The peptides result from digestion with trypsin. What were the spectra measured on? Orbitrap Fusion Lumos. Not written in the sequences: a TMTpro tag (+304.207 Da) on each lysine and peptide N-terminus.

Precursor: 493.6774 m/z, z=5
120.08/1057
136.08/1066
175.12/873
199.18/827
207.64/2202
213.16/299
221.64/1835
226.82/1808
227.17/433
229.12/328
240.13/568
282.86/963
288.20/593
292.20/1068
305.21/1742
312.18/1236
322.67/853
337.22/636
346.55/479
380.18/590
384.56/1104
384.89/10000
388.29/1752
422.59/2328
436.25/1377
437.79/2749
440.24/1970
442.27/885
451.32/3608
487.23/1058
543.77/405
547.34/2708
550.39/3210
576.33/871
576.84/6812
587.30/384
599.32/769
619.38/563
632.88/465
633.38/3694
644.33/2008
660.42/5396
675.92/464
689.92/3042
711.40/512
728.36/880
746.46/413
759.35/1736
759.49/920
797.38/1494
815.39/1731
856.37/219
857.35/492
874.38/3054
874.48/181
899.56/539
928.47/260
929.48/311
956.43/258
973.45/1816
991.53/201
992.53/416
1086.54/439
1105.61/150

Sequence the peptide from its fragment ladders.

A neutral mass of 2463.351 Da follows from the precursor at m/z 493.6774 with charge 5+.

The y series is read from the C-terminus and starts from water plus a proton (19.018):
y1 175.12: +156.10 = R
y2 312.18: +137.06 = H
y3 440.24: +128.06 = Q
y4 587.30: +147.06 = F
y5 644.33: +57.03 = G
y6 759.35: +115.02 = D
y7 874.38: +115.03 = D
y8 973.45: +99.07 = V
y9 1086.54: +113.09 = L/I
End of the y ladder to MH+: 1377.82 = residues not identified by this step

The steps fix {1377.82}LVDDGFQHR, where a mass stands for residues that they leave open. L is written for L/I.

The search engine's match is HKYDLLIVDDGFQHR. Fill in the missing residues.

The gap of 1377.82 is [TMTpro]-HK[TMTpro]YDLL, calculated 1377.827.
The whole peptide comes to 2463.352 Da, against 2463.351 measured.

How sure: 99%
Annotated peaks: 120.08 [immonium F], 136.08 [immonium Y], 175.12 [y1], 199.18 [internal-LL-CO], 213.16 [internal-IV], 221.64 [b1²⁺], 227.17 [internal-LL], 229.12 [internal-DL], 292.20 [b2³⁺], 305.21 [intact tag], 312.18 [y2], 322.67 [y5²⁺], 346.55 [b3³⁺], 380.18 [y6²⁺], 384.89 [b4³⁺], 422.59 [b5³⁺], 437.79 [b2²⁺], 440.24 [y3], 442.27 [b1], 487.23 [y8²⁺], 543.77 [y9²⁺], 576.84 [b4²⁺], 587.30 [y4], 633.38 [b5²⁺], 644.33 [y5], 689.92 [b6²⁺], 711.40 [internal-KYD], 746.46 [b7²⁺], 759.35 [y6], 856.37 [y7-H2O], 857.35 [y7-NH3], 874.38 [y7], 956.43 [y8-NH3], 973.45 [y8], 1086.54 [y9]